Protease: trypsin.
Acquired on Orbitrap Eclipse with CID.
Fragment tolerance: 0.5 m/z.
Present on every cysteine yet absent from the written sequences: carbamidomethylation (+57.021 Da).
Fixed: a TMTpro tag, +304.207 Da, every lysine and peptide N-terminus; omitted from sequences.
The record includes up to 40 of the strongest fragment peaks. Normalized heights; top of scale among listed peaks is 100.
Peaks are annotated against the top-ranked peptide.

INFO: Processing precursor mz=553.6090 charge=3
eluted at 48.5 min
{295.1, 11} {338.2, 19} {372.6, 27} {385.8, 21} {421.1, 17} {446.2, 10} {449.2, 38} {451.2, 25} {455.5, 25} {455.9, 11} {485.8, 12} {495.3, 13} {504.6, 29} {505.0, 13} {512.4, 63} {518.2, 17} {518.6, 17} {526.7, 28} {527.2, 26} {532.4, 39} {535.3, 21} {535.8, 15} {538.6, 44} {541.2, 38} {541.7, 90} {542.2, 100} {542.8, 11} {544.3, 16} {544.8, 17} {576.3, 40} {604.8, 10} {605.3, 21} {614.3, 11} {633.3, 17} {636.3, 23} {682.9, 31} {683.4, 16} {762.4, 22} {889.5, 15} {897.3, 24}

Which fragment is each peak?
512.4 b(6)++, 532.4 b(2), 449.2 y(7)++, 541.2 b(7)++, 451.2 y(3), 897.3 y(7), 636.3 y(5), 762.4 b(4), 633.3 b(3), 604.8 b(8)++

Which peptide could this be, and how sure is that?
INTENM[+15.9949]GQFER - firm

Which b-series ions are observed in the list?
b2, b3, b4, b6, b7 and b8.